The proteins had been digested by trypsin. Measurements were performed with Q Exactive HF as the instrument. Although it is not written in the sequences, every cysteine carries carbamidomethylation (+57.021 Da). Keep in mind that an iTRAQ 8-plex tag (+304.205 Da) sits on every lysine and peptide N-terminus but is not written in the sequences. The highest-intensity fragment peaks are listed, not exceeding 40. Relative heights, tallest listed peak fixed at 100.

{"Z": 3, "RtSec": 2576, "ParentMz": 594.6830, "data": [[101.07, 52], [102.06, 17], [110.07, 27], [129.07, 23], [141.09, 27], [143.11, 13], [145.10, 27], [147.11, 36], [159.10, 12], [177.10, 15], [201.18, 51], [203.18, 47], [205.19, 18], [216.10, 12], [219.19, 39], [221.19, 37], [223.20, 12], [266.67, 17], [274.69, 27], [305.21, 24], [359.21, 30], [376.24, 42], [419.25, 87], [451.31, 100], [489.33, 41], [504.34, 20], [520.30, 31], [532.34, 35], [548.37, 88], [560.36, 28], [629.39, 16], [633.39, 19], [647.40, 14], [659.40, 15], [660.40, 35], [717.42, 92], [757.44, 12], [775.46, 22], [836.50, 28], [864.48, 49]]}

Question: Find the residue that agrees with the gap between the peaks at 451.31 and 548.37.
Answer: Gap of 97.06 observed, consistent with residue mass 97.05 for proline (P).

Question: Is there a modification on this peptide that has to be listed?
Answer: None.

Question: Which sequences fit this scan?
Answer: NLQGFLEQPK
Estimated probability: 0.99

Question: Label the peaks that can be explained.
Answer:
y1+	451.31
y2+	548.37
y2++	274.69
b1+	419.25
b2+	532.34
b3+	660.40
b4+	717.42
b5+	864.48
y3-NH3+	659.40
a2+	504.34
imm Q	101.07
imm E	102.06

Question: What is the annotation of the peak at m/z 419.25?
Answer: m/z 419.25, ion b1+, the first residue (N), charge 1+.

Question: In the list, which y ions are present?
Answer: y1 and y2.

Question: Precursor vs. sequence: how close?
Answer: The m/z should be 594.6838 in theory, so the error is -1.4 ppm.

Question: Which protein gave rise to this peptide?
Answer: Ubiquitin protein ligase E3 component n-recognin 4 (UBR4, A0A452FNZ8), residues 5010 to 5019; number of other genes with the same peptide: 1.